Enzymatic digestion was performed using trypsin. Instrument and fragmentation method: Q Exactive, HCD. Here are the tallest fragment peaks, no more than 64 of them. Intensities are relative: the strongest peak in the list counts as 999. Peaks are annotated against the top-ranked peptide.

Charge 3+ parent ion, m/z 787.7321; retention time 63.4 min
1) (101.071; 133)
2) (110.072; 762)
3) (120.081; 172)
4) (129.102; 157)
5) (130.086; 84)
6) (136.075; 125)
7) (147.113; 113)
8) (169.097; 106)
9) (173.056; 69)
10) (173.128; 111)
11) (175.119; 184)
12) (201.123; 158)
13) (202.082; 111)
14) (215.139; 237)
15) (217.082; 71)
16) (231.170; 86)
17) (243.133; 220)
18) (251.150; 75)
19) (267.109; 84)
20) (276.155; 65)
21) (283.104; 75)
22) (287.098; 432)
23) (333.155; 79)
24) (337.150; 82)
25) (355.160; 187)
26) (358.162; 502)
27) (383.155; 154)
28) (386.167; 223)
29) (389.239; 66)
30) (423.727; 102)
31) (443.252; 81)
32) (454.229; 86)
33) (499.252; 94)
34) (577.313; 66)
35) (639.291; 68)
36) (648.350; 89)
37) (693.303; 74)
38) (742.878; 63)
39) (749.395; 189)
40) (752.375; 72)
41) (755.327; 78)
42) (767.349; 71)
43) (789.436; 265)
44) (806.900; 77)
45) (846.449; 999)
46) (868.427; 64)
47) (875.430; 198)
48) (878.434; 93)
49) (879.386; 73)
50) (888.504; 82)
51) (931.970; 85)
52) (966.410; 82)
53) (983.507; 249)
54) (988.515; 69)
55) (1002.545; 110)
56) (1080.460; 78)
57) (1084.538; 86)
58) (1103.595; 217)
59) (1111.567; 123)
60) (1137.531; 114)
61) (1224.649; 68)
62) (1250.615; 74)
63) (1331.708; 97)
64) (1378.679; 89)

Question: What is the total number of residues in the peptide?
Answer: Number of residues: 21.

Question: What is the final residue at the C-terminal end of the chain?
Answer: R (arginine).

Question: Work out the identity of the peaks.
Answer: 175.119 (y1) | 577.313 (y5) | 648.350 (y6) | 846.449 (y8) | 423.727 (y8^2) | 983.507 (y9) | 1111.567 (y10) | 1224.649 (y11) | 875.430 (y15^2) | 931.970 (y16^2) | 988.515 (y17^2) | 173.056 (b2) | 287.098 (b3) | 386.167 (b4) | 499.252 (b5) | 749.395 (b7) | 878.434 (b8) | 1137.531 (b10) | 1250.615 (b11) | 1378.679 (b12) | 806.900 (b14^2) | 251.150 (int LH) | 267.109 (int HE) | 101.071 (Imm-Q) | 110.072 (Imm-H)

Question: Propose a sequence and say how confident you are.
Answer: DGNVLLHEMQIQHPTASMIAR 0.99

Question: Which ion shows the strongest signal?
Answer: The identity of the m/z 846.449 peak is y8: the last 8 residues (PTASMIAR), charge 1+.

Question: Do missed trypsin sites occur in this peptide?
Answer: No, none.